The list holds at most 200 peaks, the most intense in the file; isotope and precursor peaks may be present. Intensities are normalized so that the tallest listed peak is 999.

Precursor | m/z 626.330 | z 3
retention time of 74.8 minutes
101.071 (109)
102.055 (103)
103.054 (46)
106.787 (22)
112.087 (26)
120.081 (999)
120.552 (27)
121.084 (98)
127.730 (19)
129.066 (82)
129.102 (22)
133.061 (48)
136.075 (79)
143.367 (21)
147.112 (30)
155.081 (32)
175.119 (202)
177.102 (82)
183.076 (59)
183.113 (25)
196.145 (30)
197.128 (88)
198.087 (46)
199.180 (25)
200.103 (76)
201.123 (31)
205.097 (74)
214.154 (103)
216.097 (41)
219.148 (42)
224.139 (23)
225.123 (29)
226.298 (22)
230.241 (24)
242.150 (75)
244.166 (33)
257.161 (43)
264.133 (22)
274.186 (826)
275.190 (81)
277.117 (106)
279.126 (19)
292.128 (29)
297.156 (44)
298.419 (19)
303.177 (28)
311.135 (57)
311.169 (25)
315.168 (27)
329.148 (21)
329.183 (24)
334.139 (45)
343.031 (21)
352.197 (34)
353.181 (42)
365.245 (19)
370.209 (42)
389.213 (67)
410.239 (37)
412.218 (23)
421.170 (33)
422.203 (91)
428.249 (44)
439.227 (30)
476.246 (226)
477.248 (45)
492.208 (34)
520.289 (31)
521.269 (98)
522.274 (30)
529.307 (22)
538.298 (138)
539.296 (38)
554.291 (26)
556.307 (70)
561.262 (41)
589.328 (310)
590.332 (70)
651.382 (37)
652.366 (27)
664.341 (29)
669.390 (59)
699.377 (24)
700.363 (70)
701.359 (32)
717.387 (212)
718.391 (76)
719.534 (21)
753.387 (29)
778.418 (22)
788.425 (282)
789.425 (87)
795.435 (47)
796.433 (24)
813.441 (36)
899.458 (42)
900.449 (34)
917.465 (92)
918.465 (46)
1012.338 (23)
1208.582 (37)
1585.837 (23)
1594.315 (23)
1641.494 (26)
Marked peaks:
101.071: a1
102.055: immonium E
112.087: immonium R-NH3
120.081: immonium F
121.084: immonium F M+1
175.119: y1
177.102: int(GF-CO)
183.113: int(IS-H2O)
198.087: int(QS-H2O)
200.103: int(AQ)
201.123: int(IS)
205.097: int(GF)
214.154: a2
216.097: int(QS)
224.139: b2-H2O
225.123: b2-NH3
242.150: b2
257.161: y2-NH3
274.186: y2
275.190: y2 M+1
277.117: int(FE)
292.128: int(SGF)
297.156: int(QSV-H2O)
311.169: int(IQS-H2O)
315.168: int(QSV)
329.183: int(IQS)
334.139: int(GFE)
352.197: b3-H2O
353.181: b3-NH3
370.209: b3
389.213: y3
421.170: int(SGFE)
428.249: int(IQSV)
439.227: b4-H2O
476.246: y4
477.248: y4 M+1
538.298: b5-H2O
539.296: b5-H2O M+1
556.307: b5
589.328: y5
590.332: y5 M+1
651.382: b6-H2O
652.366: b6-NH3
669.390: b6
699.377: y6-H2O
700.363: y6-NH3
717.387: y6
718.391: y6 M+1
788.425: y7
789.425: y7 M+1
795.435: b8-H2O
796.433: b8-H2O M+1
813.441: b8
899.458: y8-H2O
917.465: y8
918.465: y8 M+1
1208.582: y11
Peptide call: QIQSVISGFEAQLSDVR
Chance of being right: 0.99
Mods: none
Elemental formula: C81H133N23O28
Calculated mass: 1875.9690 Da
Explained intensity: 78%
Bond coverage: 13 of 16
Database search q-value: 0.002
Organism: Mus musculus
Neutral mass: 1875.968 Da
Termini: one end was not made by the enzyme

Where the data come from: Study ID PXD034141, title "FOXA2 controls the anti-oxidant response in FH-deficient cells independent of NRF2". Sample source (organism): Mus musculus. Enzyme: trypsin. Acquired on Q Exactive HF with HCD.